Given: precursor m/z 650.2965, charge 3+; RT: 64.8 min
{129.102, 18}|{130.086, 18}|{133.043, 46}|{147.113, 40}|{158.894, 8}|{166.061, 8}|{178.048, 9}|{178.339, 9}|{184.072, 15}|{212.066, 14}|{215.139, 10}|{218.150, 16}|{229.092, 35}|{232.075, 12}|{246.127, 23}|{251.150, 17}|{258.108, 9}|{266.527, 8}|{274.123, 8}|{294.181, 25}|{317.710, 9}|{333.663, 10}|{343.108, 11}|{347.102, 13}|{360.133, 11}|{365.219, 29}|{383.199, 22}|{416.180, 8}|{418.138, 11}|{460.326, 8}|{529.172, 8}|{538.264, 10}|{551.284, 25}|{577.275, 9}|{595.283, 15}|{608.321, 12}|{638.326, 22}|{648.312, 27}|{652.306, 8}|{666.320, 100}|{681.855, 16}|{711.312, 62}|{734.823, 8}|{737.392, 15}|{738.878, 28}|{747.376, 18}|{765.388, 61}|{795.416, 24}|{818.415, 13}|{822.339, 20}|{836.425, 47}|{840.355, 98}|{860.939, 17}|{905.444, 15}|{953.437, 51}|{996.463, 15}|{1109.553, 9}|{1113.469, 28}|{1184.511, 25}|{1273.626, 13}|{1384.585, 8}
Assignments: 147.113 (y1) | 294.181 (y2) | 365.219 (y3) | 551.284 (y5) | 711.312 (y6) | 840.355 (y7) | 953.437 (y8) | 1113.469 (y9) | 1184.511 (y10) | 251.150 (b2) | 538.264 (b5) | 595.283 (b6) | 666.320 (b7) | 333.663 (b7++) | 765.388 (b8) | 383.199 (b8++) | 836.425 (b9) | 996.463 (b10) | 129.102 (y1-H2O) | 130.086 (y1-NH3) | 822.339 (y7-H2O) | 577.275 (b6-H2O) | 648.312 (b7-H2O) | 747.376 (b8-H2O) | 818.415 (b9-H2O) | 638.326 (a7) | 737.392 (a8) | 232.075 (AC[Carbamidomethyl] internal) | 246.127 (C[Carbamidomethyl]L-CO internal) | 258.108 (EGA internal) | 274.123 (C[Carbamidomethyl]L internal) | 347.102 (EC[Carbamidomethyl]G internal) | 418.138 (C[Carbamidomethyl]GEA internal) | 133.043 (immonium C(cam))
Putative peptide: IHTGEGAVAC[Carbamidomethyl]LEC[Carbamidomethyl]GEAFK (0.90)
Modifications: carbamidomethylation on C10 and carbamidomethylation on C13; Formula: C82H129N23O28S2; Theoretical neutral mass: 1947.8819 Da; Mass error: -7.3 ppm; Explained intensity: 73%; Organism: Trichoplusia ni; Observed mass: 1947.868 Da; Order not shown by the fragments: I1-H2, T3-E5, G14-E15

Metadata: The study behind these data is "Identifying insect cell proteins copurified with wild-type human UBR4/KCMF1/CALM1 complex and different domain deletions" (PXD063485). The sample was obtained from Trichoplusia ni. Protease: trypsin. Tandem mass spectra were obtained on Orbitrap Exploris 480 by means of HCD fragmentation.